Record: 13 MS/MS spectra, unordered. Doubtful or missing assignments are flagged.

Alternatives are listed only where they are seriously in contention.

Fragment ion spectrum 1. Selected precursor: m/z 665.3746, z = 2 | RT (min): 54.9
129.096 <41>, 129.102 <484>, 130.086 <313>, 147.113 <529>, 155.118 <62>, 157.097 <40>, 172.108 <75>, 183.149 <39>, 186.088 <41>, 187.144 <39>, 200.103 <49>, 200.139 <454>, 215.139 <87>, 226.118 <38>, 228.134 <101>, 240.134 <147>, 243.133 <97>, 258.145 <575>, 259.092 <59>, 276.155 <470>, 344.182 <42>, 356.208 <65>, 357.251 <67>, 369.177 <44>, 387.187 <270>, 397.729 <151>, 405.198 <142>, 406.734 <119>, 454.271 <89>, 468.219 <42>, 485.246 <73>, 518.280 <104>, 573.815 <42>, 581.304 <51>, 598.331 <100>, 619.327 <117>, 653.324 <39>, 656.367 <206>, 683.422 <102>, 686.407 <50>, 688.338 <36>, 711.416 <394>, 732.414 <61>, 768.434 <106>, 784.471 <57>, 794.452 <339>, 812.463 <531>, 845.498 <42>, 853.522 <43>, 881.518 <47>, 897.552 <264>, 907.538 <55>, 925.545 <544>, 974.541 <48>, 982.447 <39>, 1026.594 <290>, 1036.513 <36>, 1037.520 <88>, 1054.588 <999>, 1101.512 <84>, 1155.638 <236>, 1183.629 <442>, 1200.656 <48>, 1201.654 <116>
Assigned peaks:
y1-H2O 129.102
y1-NH3 130.086
y1 147.113
a2 172.108
int(LT-CO) 187.144
b2 200.103
int(LT) 215.139
int(EL) 243.133
y2-H2O 258.145
int(EE) 259.092
y2 276.155
int(TLE) 344.182
b3 356.208
y3-H2O 387.187
b7-H2O²⁺ 397.729
y3 405.198
b7²⁺ 406.734
b8-H2O²⁺ 454.271
b4-NH3 468.219
b4 485.246
y4 518.280
b5-NH3 581.304
b5 598.331
y5 619.327
p-H2O²⁺ 656.367
a6 683.422
b6 711.416
y6 732.414
a7 784.471
b7-H2O 794.452
b7 812.463
y7 845.498
a8 897.552
b8-H2O 907.538
b8 925.545
y8 974.541
a9 1026.594
b9 1054.588
a10 1155.638
b10 1183.629
Peptide: [Carbamidomethyl]-AARELLTLEEK (likely, 75%)

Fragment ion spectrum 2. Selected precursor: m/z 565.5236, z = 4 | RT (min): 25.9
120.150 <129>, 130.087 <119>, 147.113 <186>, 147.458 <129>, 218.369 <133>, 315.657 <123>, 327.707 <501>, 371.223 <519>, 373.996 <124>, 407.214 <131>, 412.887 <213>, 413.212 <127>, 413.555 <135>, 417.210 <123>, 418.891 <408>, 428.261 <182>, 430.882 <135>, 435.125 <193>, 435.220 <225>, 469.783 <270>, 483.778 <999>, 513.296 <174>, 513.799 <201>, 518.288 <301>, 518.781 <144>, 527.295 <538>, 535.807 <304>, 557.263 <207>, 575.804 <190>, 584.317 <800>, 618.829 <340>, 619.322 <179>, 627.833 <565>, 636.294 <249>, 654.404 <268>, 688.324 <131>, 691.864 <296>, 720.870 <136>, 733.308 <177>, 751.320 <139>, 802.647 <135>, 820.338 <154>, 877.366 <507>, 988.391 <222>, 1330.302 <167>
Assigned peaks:
y1-NH3 130.087
y1 147.113
b5²⁺ 327.707
b6²⁺ 371.223
y4-H2O 417.210
b11³⁺ 418.891
y4 435.220
b8²⁺ 483.778
b9-H2O²⁺ 518.288
b9-NH3²⁺ 518.781
b9²⁺ 527.295
b10-NH3²⁺ 575.804
b10²⁺ 584.317
b11-H2O²⁺ 618.829
b11-NH3²⁺ 619.322
b11²⁺ 627.833
y6 636.294
b5 654.404
b12²⁺ 691.864
y7-H2O 733.308
y7 751.320
y8 820.338
y9 877.366
y10-NH3 988.391
Peptide: RIRIDSPQSNSQGS[Dehydrated]DSNSNSK (toss-up, 50%) or RIRIDSPQSNSQGSD[Dehydrated]SNSNSK (long shot, 30%)

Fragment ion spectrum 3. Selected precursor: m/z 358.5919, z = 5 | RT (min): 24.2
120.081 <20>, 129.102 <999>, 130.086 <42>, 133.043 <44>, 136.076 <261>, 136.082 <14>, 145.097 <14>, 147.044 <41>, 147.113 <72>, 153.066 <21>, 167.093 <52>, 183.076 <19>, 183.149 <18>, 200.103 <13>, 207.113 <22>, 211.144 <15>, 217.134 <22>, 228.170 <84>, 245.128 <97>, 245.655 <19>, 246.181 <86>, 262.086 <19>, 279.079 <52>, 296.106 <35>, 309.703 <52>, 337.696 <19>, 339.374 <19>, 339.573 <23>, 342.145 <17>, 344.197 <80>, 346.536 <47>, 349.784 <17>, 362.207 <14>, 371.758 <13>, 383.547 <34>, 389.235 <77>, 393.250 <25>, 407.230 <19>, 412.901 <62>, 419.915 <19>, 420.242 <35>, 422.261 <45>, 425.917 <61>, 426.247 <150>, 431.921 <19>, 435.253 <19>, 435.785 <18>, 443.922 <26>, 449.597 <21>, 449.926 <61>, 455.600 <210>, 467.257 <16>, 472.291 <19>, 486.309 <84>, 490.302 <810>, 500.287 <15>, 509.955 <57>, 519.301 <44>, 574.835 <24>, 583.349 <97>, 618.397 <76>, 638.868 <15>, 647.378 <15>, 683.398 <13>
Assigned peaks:
y1-H2O 129.102
y1-NH3 130.086
immonium C(cam) 133.043
immonium Y 136.076
y1 147.113
b2 262.086
y6²⁺ 371.758
y9³⁺ 389.235
y10³⁺ 431.921
y7²⁺ 435.785
y11³⁺ 455.600
y8²⁺ 486.309
y12³⁺ 509.955
y9-NH3²⁺ 574.835
y9²⁺ 583.349
y10-NH3²⁺ 638.868
y10²⁺ 647.378
Peptide: TC[Carbamidomethyl]YAQH[Carbamidomethyl]TQVRAIRK (very likely, 85%)

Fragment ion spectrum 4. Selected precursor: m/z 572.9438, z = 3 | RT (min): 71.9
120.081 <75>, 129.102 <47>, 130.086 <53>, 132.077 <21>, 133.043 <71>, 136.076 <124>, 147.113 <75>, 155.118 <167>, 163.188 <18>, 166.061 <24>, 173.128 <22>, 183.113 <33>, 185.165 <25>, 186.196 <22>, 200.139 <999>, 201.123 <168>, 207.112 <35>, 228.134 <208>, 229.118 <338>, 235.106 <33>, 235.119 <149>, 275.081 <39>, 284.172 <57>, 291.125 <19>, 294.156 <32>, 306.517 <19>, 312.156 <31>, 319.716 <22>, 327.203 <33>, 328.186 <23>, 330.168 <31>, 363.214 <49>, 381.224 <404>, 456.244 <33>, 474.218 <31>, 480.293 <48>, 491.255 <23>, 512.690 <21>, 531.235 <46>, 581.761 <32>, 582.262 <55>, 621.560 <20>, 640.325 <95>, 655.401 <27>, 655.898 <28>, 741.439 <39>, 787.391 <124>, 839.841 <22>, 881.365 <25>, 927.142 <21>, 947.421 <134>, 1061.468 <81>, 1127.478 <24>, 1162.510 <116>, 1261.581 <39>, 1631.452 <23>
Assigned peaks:
immonium F 120.081
y1-H2O 129.102
y1-NH3 130.086
immonium C(cam) 133.043
y1 147.113
int(VT-CO) 173.128
int(VT-H2O) 183.113
a2 200.139
int(VT) 201.123
b2 228.134
int(VE) 229.118
int(PH) 235.119
int(NC[Carbamidomethyl]) 275.081
y2 284.172
y5-NH3²⁺ 312.156
b3 327.203
int(VEV) 328.186
int(EVT) 330.168
y3-H2O 363.214
y3 381.224
b4 456.244
y7²⁺ 474.218
y4 480.293
y8²⁺ 531.235
y9²⁺ 581.761
y5 640.325
y6 787.391
y7 947.421
y8 1061.468
y9 1162.510
y10 1261.581
Peptide: [Carbamidomethyl]-GIVEVTNC[Carbamidomethyl]FC[Carbamidomethyl]VPHK (likely, 70%)

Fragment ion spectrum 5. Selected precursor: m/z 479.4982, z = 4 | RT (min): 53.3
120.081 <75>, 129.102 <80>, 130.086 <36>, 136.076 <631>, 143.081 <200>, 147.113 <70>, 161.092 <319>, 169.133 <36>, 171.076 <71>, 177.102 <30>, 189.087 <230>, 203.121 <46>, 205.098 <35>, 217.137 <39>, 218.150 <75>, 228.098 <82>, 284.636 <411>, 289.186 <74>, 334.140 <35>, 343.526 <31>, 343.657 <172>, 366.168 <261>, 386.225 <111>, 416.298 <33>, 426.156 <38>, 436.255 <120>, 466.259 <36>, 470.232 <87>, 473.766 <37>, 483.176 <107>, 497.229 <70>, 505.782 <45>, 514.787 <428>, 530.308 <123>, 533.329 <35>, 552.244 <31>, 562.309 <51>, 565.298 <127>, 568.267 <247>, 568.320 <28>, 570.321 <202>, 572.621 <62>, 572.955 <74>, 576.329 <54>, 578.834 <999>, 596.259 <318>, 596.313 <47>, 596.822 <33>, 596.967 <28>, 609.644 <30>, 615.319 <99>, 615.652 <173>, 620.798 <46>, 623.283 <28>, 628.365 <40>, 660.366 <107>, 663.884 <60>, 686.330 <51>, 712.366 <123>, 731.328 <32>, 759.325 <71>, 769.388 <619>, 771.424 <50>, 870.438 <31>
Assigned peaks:
y1-H2O 129.102
y1-NH3 130.086
immonium Y 136.076
y1 147.113
y9³⁺ 386.225
y3 416.298
b3 426.156
y7²⁺ 473.766
b4 483.176
y8²⁺ 530.308
a5 568.267
y9-NH3²⁺ 570.321
y4 576.329
y9²⁺ 578.834
b5 596.259
y14³⁺ 596.313
b10²⁺ 620.798
y10²⁺ 660.366
a6 731.328
b6 759.325
Peptide: [Carbamidomethyl]-AC[Carbamidomethyl]HGIYPLRDVC[Carbamidomethyl]IRK (toss-up, 45%) or AC[Carbamidomethyl]H[Carbamidomethyl]GIYPLRDVC[Carbamidomethyl]IRK (long shot, 25%)

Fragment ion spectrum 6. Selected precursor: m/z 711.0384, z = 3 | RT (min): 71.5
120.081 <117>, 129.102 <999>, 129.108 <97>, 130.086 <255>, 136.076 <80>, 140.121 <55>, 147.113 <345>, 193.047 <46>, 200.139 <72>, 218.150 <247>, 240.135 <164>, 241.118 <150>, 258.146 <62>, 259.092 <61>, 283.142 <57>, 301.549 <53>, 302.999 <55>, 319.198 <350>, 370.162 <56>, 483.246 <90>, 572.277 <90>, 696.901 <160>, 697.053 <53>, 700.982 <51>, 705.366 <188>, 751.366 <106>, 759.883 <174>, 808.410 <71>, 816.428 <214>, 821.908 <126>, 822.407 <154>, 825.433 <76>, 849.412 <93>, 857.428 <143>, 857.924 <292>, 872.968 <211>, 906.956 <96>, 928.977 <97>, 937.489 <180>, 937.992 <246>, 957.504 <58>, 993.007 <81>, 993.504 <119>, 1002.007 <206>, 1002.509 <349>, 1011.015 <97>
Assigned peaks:
immonium F 120.081
y1-H2O 129.102
y1-NH3 130.086
y1 147.113
y2-H2O 200.139
y2 218.150
b2-H2O 240.135
b2-NH3 241.118
b2 258.146
int(EE) 259.092
y3 319.198
b3-NH3 370.162
b4-NH3 483.246
p-NH3³⁺ 705.366
y14-NH3²⁺ 751.366
y14²⁺ 759.883
y15²⁺ 816.428
b14²⁺ 821.908
b14²⁺ iso1 822.407
b7-NH3 825.433
b15²⁺ 857.428
b15²⁺ iso1 857.924
y16²⁺ 872.968
b16²⁺ 906.956
y17-NH3²⁺ 928.977
y17²⁺ 937.489
y17²⁺ iso1 937.992
b18²⁺ 993.007
y18-NH3²⁺ 993.504
y18²⁺ 1002.007
y18²⁺ iso1 1002.509
Peptide: KEELLQTFARED[Dehydrated]EAAVTAK (long shot, 30%) or KEELLQTFARE[Dehydrated]DEAAVTAK (long shot, 20%) or KEELLQTFAREDE[Dehydrated]AAVTAK (long shot, 20%) or KEELLQT[Dehydrated]FAREDEAAVTAK (long shot, 10%)

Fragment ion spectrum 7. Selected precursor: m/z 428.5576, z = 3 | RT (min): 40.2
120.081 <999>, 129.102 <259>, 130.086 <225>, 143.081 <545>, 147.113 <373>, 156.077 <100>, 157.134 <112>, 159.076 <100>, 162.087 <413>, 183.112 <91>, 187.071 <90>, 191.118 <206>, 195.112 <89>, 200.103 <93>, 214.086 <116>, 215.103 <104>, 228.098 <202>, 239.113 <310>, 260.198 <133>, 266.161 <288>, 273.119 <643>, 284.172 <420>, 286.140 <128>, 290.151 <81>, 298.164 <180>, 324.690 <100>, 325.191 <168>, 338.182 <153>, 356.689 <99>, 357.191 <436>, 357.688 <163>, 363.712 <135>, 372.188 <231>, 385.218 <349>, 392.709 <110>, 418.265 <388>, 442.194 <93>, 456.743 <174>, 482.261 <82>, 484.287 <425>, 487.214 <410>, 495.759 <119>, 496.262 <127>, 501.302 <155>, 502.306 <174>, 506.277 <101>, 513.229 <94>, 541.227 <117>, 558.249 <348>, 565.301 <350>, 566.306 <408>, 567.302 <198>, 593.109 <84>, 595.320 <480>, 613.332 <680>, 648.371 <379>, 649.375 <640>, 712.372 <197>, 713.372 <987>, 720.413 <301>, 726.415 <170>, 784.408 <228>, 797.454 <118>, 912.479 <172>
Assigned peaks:
y1-H2O 129.102
y1-NH3 130.086
y1 147.113
y2-H2O 266.161
b2 273.119
y2 284.172
int(VDA) 286.140
y5-H2O²⁺ 298.164
int(VTH) 338.182
y6²⁺ 363.712
b3 372.188
y3 385.218
y8²⁺ 456.743
y4 484.287
b4 487.214
y9²⁺ 506.277
b5-NH3 541.227
b5 558.249
y5-H2O 595.320
y5 613.332
y6 726.415
y7 797.454
y8 912.479
Peptide: [Carbamidomethyl]-SQVDALEVTHK (likely, 75%)

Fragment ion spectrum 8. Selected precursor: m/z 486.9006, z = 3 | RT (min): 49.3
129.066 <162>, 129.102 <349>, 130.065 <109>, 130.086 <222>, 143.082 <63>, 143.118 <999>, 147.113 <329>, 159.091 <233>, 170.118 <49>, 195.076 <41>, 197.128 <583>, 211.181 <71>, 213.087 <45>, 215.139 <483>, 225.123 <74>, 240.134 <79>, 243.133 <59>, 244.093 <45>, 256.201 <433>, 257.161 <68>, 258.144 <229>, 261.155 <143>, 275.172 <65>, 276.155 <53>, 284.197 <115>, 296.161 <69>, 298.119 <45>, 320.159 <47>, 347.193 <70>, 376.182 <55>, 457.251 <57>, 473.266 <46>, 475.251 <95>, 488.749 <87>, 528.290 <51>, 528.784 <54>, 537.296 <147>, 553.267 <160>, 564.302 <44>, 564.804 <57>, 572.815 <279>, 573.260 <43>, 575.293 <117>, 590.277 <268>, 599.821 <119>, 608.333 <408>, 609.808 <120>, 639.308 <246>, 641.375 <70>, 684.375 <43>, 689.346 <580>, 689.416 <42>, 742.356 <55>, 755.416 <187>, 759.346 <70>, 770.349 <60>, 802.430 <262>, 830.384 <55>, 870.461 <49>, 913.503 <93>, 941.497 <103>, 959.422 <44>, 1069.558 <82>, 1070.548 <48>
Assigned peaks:
y1-H2O 129.102
y1-NH3 130.086
y1 147.113
a2 213.087
y2-H2O 258.144
y2 276.155
b5²⁺ 320.159
y3 347.193
y8²⁺ 488.749
y9²⁺ 553.267
y5 590.277
y10²⁺ 609.808
b5 639.308
y6 689.346
a6 742.356
b6 770.349
Peptide: [Glu->pyro-Glu]-EEIERMVNEAEK (likely, 75%)

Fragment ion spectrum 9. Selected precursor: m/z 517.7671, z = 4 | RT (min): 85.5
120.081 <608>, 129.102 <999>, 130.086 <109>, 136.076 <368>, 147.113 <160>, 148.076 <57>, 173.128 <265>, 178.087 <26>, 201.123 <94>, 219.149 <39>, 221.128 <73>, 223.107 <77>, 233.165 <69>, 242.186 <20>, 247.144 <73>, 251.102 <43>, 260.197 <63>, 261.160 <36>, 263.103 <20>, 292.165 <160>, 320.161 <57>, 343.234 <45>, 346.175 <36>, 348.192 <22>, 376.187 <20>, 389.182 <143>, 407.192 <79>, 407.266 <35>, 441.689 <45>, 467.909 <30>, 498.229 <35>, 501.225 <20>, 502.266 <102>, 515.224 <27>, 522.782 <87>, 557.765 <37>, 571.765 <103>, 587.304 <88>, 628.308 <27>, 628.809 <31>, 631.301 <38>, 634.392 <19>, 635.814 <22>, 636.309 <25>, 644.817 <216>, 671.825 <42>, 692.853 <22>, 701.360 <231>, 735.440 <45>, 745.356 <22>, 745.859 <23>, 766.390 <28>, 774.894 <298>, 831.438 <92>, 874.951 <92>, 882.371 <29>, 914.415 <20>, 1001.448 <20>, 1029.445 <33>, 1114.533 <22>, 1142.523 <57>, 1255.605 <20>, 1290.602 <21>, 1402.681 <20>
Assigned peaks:
immonium F 120.081
a1 129.102
y1-NH3 130.086
immonium Y 136.076
y1 147.113
int(SL-CO) 173.128
int(SL) 201.123
int(YS-CO) 223.107
int(LF-CO) 233.165
y2-H2O 242.186
int(YS) 251.102
y2 260.197
int(LF) 261.160
a2 292.165
b2 320.161
int(SLF) 348.192
int(FLD) 376.187
b3-H2O 389.182
b3 407.192
y3 407.266
y11³⁺ 467.909
b4-H2O 502.266
y8²⁺ 522.782
y9²⁺ 587.304
y10-H2O²⁺ 635.814
y10-NH3²⁺ 636.309
y10²⁺ 644.817
y11-NH3²⁺ 692.853
y11²⁺ 701.360
y12²⁺ 774.894
y13²⁺ 831.438
y14²⁺ 874.951
Peptide: [Carbamidomethyl]-VYSLFLDEHRSEQFLK (likely, 70%)

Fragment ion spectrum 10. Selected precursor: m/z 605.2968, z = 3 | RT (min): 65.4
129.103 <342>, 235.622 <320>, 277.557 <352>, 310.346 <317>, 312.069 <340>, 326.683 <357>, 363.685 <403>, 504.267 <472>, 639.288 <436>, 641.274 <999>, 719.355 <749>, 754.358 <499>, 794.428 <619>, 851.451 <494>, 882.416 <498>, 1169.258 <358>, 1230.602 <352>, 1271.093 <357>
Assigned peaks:
y1-H2O 129.103
y4 504.267
b5 641.274
y7 719.355
b6 754.358
b7 882.416
Peptide: [Carbamyl]-AHIM[Oxidation]EIQVNGGTIEDK (long shot, 35%)

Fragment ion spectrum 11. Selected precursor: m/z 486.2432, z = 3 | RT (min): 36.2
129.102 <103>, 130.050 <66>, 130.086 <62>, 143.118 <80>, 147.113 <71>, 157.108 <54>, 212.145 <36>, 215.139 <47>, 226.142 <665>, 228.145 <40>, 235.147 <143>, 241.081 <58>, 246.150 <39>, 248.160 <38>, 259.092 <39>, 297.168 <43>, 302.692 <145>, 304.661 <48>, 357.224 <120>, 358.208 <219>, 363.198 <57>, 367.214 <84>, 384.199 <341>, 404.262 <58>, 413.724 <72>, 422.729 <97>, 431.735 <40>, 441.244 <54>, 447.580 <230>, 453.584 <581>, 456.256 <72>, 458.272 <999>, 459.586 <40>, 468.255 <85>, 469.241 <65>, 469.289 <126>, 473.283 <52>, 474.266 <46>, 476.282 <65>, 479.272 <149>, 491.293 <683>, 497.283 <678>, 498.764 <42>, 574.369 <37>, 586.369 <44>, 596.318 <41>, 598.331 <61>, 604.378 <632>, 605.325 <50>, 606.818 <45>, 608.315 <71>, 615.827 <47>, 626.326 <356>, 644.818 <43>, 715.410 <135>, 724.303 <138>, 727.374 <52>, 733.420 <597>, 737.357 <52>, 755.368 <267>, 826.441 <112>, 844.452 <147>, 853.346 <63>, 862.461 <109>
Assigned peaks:
y1-H2O 129.102
y1-NH3 130.086
y1 147.113
b2 228.145
int(EE-H2O) 241.081
y4²⁺ 246.150
y2 248.160
int(EE) 259.092
b3-H3PO4 297.168
y5²⁺ 302.692
int(LSR) 357.224
y6-H2O²⁺ 358.208
y6²⁺ 367.214
b4-H3PO4 384.199
y3 404.262
y7-H2O²⁺ 422.729
y7²⁺ 431.735
p-H3PO4³⁺ 453.584
int(LSRT) 458.272
y4-H2O 473.283
y4-NH3 474.266
y8-H2O²⁺ 479.272
y4 491.293
b5-H3PO4 497.283
y5-H2O 586.369
y5 604.378
b11-H3PO4²⁺ 606.818
b6-H3PO4 626.326
y6-H2O 715.410
b6 724.303
y6 733.420
b7-H3PO4 755.368
y7-H2O 844.452
b7 853.346
y7 862.461
Peptide: RAS[Phospho]SLEELSRTK (toss-up, 60%) or RASS[Phospho]LEELSRTK (long shot, 35%)

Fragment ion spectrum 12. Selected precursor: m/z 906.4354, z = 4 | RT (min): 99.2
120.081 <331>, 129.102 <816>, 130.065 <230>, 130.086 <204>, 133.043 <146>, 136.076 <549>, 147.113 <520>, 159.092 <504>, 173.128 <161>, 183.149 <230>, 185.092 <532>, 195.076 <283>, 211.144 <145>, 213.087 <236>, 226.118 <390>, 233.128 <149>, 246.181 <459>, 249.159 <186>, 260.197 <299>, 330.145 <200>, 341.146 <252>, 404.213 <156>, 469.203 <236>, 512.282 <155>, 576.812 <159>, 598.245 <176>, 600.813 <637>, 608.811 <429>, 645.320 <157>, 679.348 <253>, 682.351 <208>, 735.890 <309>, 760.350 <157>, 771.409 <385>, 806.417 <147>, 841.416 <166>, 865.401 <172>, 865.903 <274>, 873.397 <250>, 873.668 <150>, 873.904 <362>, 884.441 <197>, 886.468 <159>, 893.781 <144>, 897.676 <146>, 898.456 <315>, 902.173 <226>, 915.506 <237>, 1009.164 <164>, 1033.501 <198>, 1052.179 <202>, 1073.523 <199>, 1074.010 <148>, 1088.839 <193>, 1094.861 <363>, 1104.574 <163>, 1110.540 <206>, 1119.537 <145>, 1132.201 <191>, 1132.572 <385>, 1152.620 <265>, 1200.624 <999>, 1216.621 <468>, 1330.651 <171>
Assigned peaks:
immonium F 120.081
y1-H2O 129.102
y1-NH3 130.086
immonium Y 136.076
y1 147.113
a2 185.092
b2-H2O 195.076
b2 213.087
y2 246.181
b3 341.146
b4 469.203
y11-CH4SO²⁺ 576.812
b5 598.245
y11²⁺ 608.811
b15²⁺ 865.401
b15²⁺ iso1 865.903
y8 915.506
y11-CH4SO 1152.620
y11 1216.621
Peptide: DPQQEDFLQGRMLGNPYSSLEPGM[Oxidation]GPLMRDVK isolated at M+1 (toss-up, 40%) or DPQQEDFLQGRM[Oxidation]LGNPYSSLEPGMGPLMRDVK isolated at M+1 (toss-up, 40%) or DPQQEDFLQGRMLGNPYSSLEP[Oxidation]GMGPLMRDVK isolated at M+1 (long shot, 5%)

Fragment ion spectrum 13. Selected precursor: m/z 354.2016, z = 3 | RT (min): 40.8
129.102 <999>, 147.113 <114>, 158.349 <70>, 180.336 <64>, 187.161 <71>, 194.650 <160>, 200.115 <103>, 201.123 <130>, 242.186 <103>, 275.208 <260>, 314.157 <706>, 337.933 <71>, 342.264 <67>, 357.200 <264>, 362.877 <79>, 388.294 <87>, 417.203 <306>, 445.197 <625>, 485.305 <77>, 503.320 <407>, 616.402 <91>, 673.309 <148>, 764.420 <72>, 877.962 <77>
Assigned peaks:
y1-H2O 129.102
y1 147.113
y3²⁺ 194.650
b1 200.115
int(IK) 242.186
y2 275.208
b2 314.157
y3 388.294
a3 417.203
b3 445.197
y4-H2O 485.305
y4 503.320
y5 616.402
b5 673.309
Peptide: [Carbamyl]-RNMLDIKK (very likely, 90%)

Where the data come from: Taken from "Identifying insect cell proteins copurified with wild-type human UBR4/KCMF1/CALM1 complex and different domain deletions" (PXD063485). The biological source of the sample is Trichoplusia ni. Sample conditions: strain: High Five cells; material: purified recombinant human UBR4/KCMF1/CALM1 complex with copurified insect proteins; extract: HisTrap affinity and size-exclusion purification. Enzymatic digestion was performed using trypsin. The fragmentation method was HCD, and the measurements were made on Orbitrap Exploris 480.